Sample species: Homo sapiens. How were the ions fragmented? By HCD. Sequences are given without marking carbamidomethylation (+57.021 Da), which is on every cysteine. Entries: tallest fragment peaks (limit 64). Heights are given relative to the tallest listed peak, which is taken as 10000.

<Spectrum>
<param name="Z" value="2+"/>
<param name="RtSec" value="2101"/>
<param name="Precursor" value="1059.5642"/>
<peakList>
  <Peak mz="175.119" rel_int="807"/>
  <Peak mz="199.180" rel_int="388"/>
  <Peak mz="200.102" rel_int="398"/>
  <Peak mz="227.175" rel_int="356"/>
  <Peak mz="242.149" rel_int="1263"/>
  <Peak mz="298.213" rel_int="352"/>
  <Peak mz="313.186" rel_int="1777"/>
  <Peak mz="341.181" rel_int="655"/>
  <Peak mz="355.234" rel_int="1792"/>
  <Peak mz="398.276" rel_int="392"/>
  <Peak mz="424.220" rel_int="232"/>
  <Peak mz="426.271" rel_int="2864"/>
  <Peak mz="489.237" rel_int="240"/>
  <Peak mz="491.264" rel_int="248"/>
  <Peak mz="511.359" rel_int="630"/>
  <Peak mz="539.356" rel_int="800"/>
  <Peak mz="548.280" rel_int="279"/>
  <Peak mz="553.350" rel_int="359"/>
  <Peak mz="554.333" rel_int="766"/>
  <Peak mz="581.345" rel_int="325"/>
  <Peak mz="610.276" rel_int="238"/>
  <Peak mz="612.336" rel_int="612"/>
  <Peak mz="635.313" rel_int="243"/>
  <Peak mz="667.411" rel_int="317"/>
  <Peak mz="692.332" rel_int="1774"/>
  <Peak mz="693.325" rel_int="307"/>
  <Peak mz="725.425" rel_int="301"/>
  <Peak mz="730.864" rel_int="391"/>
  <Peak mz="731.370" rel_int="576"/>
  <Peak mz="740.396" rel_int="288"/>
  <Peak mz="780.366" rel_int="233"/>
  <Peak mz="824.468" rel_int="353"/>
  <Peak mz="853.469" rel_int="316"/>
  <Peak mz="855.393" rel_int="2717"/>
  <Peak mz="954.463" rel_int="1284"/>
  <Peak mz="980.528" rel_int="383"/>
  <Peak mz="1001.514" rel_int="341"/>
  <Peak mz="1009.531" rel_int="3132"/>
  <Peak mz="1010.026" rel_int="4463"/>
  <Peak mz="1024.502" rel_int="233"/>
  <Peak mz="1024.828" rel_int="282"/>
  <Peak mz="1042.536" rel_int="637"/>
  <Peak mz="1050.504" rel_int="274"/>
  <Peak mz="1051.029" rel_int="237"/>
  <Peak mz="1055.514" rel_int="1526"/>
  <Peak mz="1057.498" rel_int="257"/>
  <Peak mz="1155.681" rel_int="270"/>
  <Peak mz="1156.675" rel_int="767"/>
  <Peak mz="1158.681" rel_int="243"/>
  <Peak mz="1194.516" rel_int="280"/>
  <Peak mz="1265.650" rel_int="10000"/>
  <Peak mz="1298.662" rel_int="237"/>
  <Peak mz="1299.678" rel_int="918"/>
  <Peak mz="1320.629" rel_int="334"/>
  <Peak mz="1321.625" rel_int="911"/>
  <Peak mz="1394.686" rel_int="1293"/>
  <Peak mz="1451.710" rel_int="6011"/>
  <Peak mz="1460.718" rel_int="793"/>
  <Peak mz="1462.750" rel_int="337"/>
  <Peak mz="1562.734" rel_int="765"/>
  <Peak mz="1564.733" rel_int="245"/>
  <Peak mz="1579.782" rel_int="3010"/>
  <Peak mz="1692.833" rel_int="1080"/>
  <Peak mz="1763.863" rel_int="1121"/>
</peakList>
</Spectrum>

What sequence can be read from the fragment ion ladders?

Precursor m/z 1059.5642, charge 2+, neutral mass 2117.114 Da.

y series, C-terminal residue first, counted from water plus a proton (19.018):
y1 175.119: +156.101 = R
y(n) 491.264: +316.145 = tentatively C(+57.02) + R, order unknown
y(n) 548.280: +57.016 = G
y(n) 635.313: +87.033 = S
y(n) 692.332: +57.019 = G
y(n) 855.393: +163.061 = Y
y(n) 954.463: +99.070 = V
y(n) 1055.514: +101.051 = T
y(n) 1265.650: +210.136 = tentatively L/I + P, order unknown
y(n) 1394.686: +129.036 = E
y(n) 1451.710: +57.024 = G
y(n) 1579.782: +128.072 = Q
Last y ion to whole peptide (MH+): 538.34 = a stretch that the mass alone does not identify

In the b series, reading runs from the N-terminus and begins at a proton (1.007):
b2 227.175: +226.168 = perhaps L/I + L/I
b3 355.234: +128.059 = Q
b4 426.271: +71.037 = A
b5 539.356: +113.085 = L/I
b6 667.411: +128.055 = Q
b8 853.469: +186.058 = tentatively A + D, or E + G, order unknown

Sequence with mass gaps: <226.168>QALQGE<210.136>TVYGSG<316.145>R. L = Leu or Ile.

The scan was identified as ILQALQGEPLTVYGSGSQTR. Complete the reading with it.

IL weighs 226.168, for the gap of 226.168.
PL weighs 210.137, for the gap of 210.136.
SQT weighs 316.138, for the gap of 316.145.
Its calculated mass is 2117.112 Da, and the precursor gives 2117.114.

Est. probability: 99%
Peak identities: y1 +R 175.119, y4 +SQT 491.264, y5 +G 548.280, y6 +S 635.313, y7 +G 692.332, y8 +Y 855.393, y9 +V 954.463, y10 +T 1055.514, y12 +PL 1265.650, y13 +E 1394.686, y14 +G 1451.710, y15 +Q 1579.782, y16 +L 1692.833, y17 +A 1763.863, b2 +IL 227.175, b3 +Q 355.234, b4 +A 426.271, b5 +L 539.356, b6 +Q 667.411, b8 +GE 853.469, y15-NH3 1562.734, a2 199.180, a4 398.276, a5 511.359, internal-QA 200.102, internal-LQ 242.149, internal-LQA 313.186